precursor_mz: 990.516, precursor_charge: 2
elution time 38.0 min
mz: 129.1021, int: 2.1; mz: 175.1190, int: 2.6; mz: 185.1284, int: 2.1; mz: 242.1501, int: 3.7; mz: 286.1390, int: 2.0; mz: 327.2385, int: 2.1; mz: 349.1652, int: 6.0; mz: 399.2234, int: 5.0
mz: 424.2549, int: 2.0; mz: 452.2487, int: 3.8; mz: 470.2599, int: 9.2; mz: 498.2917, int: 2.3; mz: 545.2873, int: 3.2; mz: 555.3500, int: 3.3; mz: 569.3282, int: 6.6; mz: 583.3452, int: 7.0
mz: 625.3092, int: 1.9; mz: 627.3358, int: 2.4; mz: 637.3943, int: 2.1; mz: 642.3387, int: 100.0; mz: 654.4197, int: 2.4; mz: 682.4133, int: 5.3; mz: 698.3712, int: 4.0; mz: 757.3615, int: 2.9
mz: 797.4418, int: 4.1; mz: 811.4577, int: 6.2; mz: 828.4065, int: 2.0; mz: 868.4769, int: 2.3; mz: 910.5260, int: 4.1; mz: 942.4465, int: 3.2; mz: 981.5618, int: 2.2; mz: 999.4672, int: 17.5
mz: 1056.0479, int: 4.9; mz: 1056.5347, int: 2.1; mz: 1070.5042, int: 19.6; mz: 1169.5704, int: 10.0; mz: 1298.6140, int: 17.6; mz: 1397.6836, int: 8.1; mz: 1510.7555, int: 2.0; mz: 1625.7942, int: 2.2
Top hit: ALGLDLVEVAGNADPPVC(pam)R
Confidence: fairly high
Mods: propionamide on C18 | Elemental formula: C85H142N24O28S | Intensity explained: 87% | Bonds covered: 16 of 18 | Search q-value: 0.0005 | From protein: Translation initiation factor IF-3 (infC, B2UMJ5) | Residues: 56-74 | Measured neutral mass: 1979.017 Da | Residues whose order the peaks leave open: A1-L2, P16-V17
Ion assignments: 175.12 is y1, 185.13 is b2, 242.15 is b3, 286.14 is internal-GLD, 349.17 is y2, 399.22 is internal-LGLD, 452.25 is b5-H2O, 470.26 is b5, 545.29 is y4, 555.35 is a6, 583.35 is b6, 625.31 is y5-NH3, 642.34 is y5, 654.42 is a7, 682.41 is b7, 757.36 is y6, 811.46 is b8, 828.41 is y7, 910.53 is b9, 942.45 is y8, 981.56 is b10, 999.47 is y9, 1070.50 is y10, 1169.57 is y11, 1298.61 is y12, 1397.68 is y13, 1510.76 is y14, 1625.79 is y15

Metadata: The sample material stems from Akkermansia muciniphila ATCC BAA-835. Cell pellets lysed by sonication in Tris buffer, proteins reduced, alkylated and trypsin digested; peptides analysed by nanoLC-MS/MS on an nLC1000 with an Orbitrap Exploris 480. Recorded for this sample: strain: MucT (ATCC BAA-835); material: cells; medium: basal medium; treatment: vehicle control; time: 12 h. Digestion protease: trypsin. Precursors were fragmented using HCD; instrument: Orbitrap Exploris 480.